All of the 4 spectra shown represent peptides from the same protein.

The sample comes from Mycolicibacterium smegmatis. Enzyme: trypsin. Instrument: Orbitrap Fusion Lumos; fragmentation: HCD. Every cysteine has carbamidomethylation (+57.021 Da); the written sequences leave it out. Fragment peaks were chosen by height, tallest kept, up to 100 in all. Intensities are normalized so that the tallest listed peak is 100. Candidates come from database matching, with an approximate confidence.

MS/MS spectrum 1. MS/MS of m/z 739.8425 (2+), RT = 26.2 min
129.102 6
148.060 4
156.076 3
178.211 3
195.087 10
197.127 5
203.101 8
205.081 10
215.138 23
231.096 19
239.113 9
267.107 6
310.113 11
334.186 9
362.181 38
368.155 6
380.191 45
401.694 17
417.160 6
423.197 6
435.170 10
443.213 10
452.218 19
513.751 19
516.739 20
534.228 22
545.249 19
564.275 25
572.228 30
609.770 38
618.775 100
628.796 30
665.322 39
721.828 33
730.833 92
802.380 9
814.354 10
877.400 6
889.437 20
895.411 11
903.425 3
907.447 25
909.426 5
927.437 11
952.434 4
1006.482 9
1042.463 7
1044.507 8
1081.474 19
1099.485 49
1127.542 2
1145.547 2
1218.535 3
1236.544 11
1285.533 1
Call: EIHGDLLEHTEGE - firm, 99%
Matched peaks: 148.060 [y1] | 205.081 [y2] | 435.170 [y4] | 572.228 [y5] | 814.354 [y7] | 927.437 [y8] | 1042.463 [y9] | 1099.485 [y10] | 1236.544 [y11] | 618.775 [y11^2] | 380.191 [b3] | 665.322 [b6] | 907.447 [b8] | 1044.507 [b9] | 1145.547 [b10] | 417.160 [y4-H2O] | 909.426 [y8-H2O] | 1081.474 [y10-H2O] | 1218.535 [y11-H2O] | 609.770 [y11-H2O^2] | 362.181 [b3-H2O] | 534.228 [b5-H2O] | 889.437 [b8-H2O] | 513.751 [b9-H2O^2] | 1127.542 [b10-H2O] | 564.275 [b10-H2O^2] | 628.796 [b11-H2O^2] | 215.138 [a2] | 730.833 [precursor-H2O^2] | 195.087 [internal-HG] | 203.101 [internal-TE-CO] | 231.096 [internal-TE] | 239.113 [internal-HT] | 267.107 [internal-EH] | 310.113 [internal-HGD] | 368.155 [internal-EHT] | 423.197 [internal-IHGD]

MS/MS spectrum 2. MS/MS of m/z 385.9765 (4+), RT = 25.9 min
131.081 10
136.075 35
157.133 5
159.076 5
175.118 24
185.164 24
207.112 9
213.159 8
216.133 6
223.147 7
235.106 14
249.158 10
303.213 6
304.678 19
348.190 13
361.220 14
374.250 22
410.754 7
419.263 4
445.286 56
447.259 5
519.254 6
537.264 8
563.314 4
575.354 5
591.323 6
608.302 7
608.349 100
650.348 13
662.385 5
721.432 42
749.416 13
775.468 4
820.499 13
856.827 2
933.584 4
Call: ASSKYALVIYAAKR - firm, 99%
Matched peaks: 175.118 [y1] | 303.213 [y2] | 374.250 [y3] | 445.286 [y4] | 223.147 [y4^2] | 608.349 [y5] | 304.678 [y5^2] | 721.432 [y6] | 361.220 [y6^2] | 820.499 [y7] | 410.754 [y7^2] | 933.584 [y8] | 159.076 [b2] | 537.264 [b5] | 608.302 [b6] | 591.323 [y5-NH3] | 519.254 [b5-H2O] | 131.081 [a2] | 185.164 [internal-LV-CO] | 207.112 [internal-YA-CO] | 213.159 [internal-LV] | 216.133 [internal-SK] | 235.106 [internal-YA] | 348.190 [internal-YAL] | 447.259 [internal-YALV] | 136.075 [Imm-Y]

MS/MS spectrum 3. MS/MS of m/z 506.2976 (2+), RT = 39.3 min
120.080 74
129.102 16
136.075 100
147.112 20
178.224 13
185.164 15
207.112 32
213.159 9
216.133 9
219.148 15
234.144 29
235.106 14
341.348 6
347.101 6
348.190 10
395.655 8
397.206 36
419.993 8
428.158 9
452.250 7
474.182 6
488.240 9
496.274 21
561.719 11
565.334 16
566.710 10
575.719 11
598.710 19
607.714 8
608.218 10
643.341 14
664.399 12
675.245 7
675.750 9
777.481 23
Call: YALVIYAAK - firm, 99%
Matched peaks: 147.112 [y1] | 452.250 [y4] | 565.334 [y5] | 664.399 [y6] | 777.481 [y7] | 235.106 [b2] | 348.190 [b3] | 129.102 [y1-H2O] | 207.112 [a2] | 136.075 [Imm-Y]

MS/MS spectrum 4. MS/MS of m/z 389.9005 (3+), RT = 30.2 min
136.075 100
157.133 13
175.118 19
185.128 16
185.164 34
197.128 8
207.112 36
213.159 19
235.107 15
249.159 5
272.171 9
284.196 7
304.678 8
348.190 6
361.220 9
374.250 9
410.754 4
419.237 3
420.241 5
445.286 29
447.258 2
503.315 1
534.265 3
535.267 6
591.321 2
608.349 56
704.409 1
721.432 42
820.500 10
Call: YALVIYAAKR - firm, 99%
Matched peaks: 175.118 [y1] | 374.250 [y3] | 445.286 [y4] | 608.349 [y5] | 304.678 [y5^2] | 721.432 [y6] | 361.220 [y6^2] | 820.500 [y7] | 410.754 [y7^2] | 235.107 [b2] | 348.190 [b3] | 447.258 [b4] | 591.321 [y5-NH3] | 704.409 [y6-NH3] | 207.112 [a2] | 157.133 [internal-AL-CO] | 185.128 [internal-AL] | 185.164 [internal-LV-CO] | 213.159 [internal-LV] | 284.196 [internal-ALV] | 136.075 [Imm-Y]

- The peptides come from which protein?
  DNA-directed RNA polymerase subunit omega (rpoZ, A0QWT1).

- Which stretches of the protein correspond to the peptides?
  ASSKYALVIYAAKR (44-57), YALVIYAAK (48-56), YALVIYAAKR (48-57), EIHGDLLEHTEGE (95-107).

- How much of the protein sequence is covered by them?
  That is 27 of 107 residues, so 25%.